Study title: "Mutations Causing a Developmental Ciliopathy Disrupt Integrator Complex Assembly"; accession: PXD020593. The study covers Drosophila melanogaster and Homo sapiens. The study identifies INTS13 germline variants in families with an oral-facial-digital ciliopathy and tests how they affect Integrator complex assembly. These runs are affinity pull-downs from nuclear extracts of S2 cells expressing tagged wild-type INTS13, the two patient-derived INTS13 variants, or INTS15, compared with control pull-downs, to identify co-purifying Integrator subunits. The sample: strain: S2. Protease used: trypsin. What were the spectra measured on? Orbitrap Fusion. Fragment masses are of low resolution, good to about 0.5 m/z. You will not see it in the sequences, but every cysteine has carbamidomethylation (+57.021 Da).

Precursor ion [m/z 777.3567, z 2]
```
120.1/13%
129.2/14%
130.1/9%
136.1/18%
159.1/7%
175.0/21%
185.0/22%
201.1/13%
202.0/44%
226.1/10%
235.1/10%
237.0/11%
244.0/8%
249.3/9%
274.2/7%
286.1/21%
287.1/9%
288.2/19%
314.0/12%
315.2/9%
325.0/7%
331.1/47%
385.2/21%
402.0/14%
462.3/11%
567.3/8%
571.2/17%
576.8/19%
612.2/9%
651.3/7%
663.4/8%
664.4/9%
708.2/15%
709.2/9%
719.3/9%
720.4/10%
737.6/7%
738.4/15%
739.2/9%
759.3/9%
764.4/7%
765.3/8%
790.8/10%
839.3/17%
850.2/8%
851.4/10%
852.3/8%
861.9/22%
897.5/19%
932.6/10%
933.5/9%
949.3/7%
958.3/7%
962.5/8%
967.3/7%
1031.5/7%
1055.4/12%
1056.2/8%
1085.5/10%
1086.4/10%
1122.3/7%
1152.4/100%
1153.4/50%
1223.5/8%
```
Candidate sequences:
1. SNEAPSETSSLFER | near certain
Modified residues: none | Theoretical neutral mass: 1552.7005 Da | Precursor error: -1.1 ppm | Matched intensity: 50% | Bonds covered: 8 of 13 | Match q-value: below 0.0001 | Observed mass: 1552.699 Da | Order not shown by the fragments: S1-N2, S6-E7, S10-E13
Explained peaks: 120.1 [immonium F]; 175.0 [y1]; 185.0 [b2-NH3]; 202.0 [b2]; 286.1 [y2-H2O]; 314.0 [b3-NH3]; 331.1 [b3]; 402.0 [b4]; 576.8 [y10 2+]; 612.2 [y11 2+]; 651.3 [y5]; 720.4 [y6-H2O]; 738.4 [y6]; 839.3 [y7]; 1055.4 [y9]; 1056.2 [y9 M+1]; 1085.5 [b11-H2O]; 1152.4 [y10]; 1153.4 [y10 M+1]; 1223.5 [y11]